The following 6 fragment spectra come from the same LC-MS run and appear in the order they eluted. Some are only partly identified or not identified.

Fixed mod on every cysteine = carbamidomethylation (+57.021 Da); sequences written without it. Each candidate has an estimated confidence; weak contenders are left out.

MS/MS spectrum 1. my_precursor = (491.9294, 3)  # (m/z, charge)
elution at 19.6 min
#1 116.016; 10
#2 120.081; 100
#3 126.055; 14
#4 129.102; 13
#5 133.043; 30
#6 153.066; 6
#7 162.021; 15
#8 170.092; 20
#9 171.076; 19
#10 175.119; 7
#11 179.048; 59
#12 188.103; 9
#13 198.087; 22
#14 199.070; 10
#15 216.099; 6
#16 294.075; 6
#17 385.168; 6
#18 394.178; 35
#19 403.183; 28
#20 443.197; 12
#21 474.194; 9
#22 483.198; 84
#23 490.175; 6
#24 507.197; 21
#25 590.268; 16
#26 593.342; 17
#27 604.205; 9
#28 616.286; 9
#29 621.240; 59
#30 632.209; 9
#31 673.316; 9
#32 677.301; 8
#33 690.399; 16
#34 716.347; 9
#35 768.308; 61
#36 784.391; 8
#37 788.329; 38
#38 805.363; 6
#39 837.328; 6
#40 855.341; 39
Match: GCARPNKPGVYVR, probability 0.65
Ion assignments:
133.043	immonium C(cam)
593.342	y5
690.399	y6
784.391	b7
175.119	y1

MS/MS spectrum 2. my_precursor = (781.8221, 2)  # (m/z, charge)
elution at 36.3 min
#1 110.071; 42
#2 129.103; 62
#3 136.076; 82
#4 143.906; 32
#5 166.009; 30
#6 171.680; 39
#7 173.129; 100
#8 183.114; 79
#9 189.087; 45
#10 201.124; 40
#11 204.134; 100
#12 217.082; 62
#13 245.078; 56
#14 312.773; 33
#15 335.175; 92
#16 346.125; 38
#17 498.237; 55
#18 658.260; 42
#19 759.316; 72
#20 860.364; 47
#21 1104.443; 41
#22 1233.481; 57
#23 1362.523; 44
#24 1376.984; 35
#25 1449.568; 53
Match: ISEEN[Deamidated]ETTCYMGK, probability 0.95
Calculated mass: 1561.6276 Da | Residues the ladder does not order: N5-E6, T8-C9, G12-K13
Ion assignments:
204.134	y2
173.129	a2
335.175	y3
136.076	immonium Y
183.114	b2-H2O
759.316	y6
129.103	y1-H2O
217.082	int. SE
1233.481	y10
245.078	int. EN[Deamidated]
498.237	y4
1449.568	y12
860.364	y7
189.087	int. SE-CO
1362.523	y11
1104.443	y9
201.124	b2
346.125	int. SEE

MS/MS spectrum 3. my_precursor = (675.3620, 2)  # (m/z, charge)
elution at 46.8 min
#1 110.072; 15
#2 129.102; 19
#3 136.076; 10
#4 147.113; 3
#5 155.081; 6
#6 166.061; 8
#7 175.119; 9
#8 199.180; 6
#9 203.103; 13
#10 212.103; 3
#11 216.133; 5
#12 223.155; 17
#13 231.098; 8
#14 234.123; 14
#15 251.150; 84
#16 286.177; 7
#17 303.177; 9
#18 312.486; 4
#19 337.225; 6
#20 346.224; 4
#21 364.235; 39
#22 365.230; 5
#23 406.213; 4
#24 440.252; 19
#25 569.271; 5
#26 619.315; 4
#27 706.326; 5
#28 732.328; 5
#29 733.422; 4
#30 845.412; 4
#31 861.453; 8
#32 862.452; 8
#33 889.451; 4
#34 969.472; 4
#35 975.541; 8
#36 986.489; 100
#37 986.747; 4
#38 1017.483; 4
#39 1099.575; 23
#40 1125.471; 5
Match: LHLPNLTEEQR, probability 0.99
Calculated mass: 1348.7099 Da | Residues the ladder does not order: L1-H2, P4-E9
Ion assignments:
986.489	y8
251.150	b2
364.235	b3
1099.575	y9
223.155	a2
110.072	immonium H
203.103	int. TE-CO
303.177	y2
175.119	y1
231.098	int. TE
346.224	b3-H2O
969.472	y8-NH3
212.103	int. PN

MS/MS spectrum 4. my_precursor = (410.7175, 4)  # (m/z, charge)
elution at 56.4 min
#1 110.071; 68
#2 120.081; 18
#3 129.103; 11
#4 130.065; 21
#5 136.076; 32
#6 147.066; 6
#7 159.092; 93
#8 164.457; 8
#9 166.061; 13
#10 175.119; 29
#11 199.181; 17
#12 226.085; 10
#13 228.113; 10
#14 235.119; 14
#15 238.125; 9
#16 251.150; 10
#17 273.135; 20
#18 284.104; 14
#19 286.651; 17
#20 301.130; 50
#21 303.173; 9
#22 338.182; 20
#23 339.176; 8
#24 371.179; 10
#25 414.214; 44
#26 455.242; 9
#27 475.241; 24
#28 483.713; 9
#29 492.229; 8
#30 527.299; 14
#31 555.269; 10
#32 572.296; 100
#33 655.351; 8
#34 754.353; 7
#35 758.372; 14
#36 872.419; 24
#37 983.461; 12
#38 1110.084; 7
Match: LYHLIQNWPHYR, probability 0.99
Calculated mass: 1638.8419 Da | Residues the ladder does not order: L1-Y2, I5-Q6
Ion assignments:
572.296	y4
159.092	immonium W
110.071	immonium H
301.130	int. YH
414.214	b3
136.076	immonium Y
175.119	y1
475.241	y3
872.419	y6
338.182	y2
273.135	int. YH-CO
286.651	y4^2
235.119	int. PH
527.299	b4
758.372	y5
251.150	int. HL
371.179	y5-NH3^2
555.269	y4-NH3
238.125	y3^2
455.242	y10^3
492.229	y7-NH3^2

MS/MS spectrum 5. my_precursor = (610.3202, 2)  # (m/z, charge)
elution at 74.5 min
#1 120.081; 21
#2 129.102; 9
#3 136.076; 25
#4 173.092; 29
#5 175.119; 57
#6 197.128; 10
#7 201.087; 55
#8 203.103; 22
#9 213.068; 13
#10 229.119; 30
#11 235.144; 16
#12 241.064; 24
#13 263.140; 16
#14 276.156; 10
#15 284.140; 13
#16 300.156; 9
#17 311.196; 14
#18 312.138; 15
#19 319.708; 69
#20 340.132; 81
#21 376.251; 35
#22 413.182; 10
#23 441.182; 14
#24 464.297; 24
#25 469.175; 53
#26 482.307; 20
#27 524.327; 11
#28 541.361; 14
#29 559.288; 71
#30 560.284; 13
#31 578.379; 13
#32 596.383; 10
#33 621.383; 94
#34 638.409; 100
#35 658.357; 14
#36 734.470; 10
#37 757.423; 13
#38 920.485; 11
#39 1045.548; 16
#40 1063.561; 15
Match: AEVYVVPWEK, probability 0.99
Calculated mass: 1218.6285 Da | Residues the ladder does not order: A1-E2, P7-W8, E9-K10
Ion assignments:
559.288	y4
201.087	b2
173.092	a2
136.076	immonium Y
658.357	y5
757.423	y6
920.485	y7
276.156	y2
413.182	int. PWE
300.156	b3
129.102	y1-H2O

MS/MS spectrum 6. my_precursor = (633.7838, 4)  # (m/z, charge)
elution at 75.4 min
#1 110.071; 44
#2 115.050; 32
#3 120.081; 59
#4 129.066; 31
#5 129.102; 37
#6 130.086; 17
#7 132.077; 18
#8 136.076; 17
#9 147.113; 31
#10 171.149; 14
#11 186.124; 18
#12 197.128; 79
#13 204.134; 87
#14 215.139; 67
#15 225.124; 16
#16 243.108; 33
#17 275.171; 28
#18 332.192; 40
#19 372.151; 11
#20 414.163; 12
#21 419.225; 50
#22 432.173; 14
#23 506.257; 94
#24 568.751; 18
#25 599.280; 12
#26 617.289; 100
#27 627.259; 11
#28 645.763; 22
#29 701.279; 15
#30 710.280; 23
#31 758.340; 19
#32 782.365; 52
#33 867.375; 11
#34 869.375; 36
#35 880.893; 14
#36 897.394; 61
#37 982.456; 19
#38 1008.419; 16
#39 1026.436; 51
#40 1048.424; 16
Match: EIETYHNLLEGGQEDFESSGAGK, carrying a sodium ion in place of a proton (+21.982 Da) at an undetermined site, probability 0.90
Ion assignments:
617.289	y7-H2O
506.257	y6
204.134	y2
215.139	a2
897.394	y9
120.081	immonium F
782.365	y8
419.225	y5
110.071	immonium H
332.192	y4
129.102	y1-H2O
869.375	b7-H2O
243.108	int. GGQ
115.050	int. GG
129.066	int. GA
147.113	y1
275.171	y3
710.280	y14^2
645.763	y13^2
982.456	b8-H2O
186.124	y2-H2O
136.076	immonium Y
130.086	y1-NH3
225.124	b2-H2O
1048.424	y10
701.279	y14-H2O^2
867.375	b15-NH3^2
372.151	int. EGGQ

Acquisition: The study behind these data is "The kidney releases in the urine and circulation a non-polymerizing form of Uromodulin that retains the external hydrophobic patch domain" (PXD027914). In terms of species, the sample is from Homo sapiens. Experimental condition: material: urine; method: Orbitrap Exploris 480, FAIMS 3 compensation voltages, 180 min gradient. Digestion was done with trypsin. Tandem mass spectra were obtained by HCD.